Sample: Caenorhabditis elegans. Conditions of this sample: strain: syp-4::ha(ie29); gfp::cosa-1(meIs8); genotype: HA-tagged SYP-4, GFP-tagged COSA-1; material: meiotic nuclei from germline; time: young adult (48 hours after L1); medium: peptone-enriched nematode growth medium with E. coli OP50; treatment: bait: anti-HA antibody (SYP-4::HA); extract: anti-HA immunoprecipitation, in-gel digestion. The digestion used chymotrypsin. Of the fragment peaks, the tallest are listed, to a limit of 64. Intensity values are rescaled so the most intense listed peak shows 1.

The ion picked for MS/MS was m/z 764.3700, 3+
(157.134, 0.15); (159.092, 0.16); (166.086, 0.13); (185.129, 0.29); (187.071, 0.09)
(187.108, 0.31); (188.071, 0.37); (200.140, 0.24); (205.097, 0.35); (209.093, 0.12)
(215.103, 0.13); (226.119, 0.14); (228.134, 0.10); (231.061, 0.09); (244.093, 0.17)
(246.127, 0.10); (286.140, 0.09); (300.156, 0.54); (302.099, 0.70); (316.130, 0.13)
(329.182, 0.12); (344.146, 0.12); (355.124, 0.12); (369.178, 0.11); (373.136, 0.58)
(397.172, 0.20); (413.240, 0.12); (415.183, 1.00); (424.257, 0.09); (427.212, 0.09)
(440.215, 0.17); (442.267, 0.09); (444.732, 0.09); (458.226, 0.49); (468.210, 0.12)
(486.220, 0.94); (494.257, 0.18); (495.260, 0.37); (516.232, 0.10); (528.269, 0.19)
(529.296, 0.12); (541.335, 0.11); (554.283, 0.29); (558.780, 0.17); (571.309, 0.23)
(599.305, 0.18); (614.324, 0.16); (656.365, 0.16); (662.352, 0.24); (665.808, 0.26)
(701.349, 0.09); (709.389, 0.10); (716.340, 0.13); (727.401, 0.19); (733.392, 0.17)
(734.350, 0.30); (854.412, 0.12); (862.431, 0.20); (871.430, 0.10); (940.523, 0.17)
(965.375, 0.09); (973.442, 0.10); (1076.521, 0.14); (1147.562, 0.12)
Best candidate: NKKQDQEC(+57.02)LADVEAKISEW
Estimated confidence: 99%
Calculated mass: 2290.0900 Da
Precursor mass error: -0.8 ppm
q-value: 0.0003
Protein: Probable 4-aminobutyrate aminotransferase, mitochondrial (gta-1, Q21217)
Organism: Caenorhabditis elegans
Measured neutral mass: 2290.088 Da
Order taken from the database: N1-D5, Q6-E7, K15-E18
Fragment annotation: 159.092: imm W; 205.097: y1+; 226.119: b2-NH3+; 316.130: y2-H2O+; 427.212: b7-H2O++; 516.232: b8++; 614.324: b5+; 662.352: y5+; 665.808: b11++; 733.392: y6+; 862.431: y7+; 871.430: b7+; 1076.521: y9+; 1147.562: y10+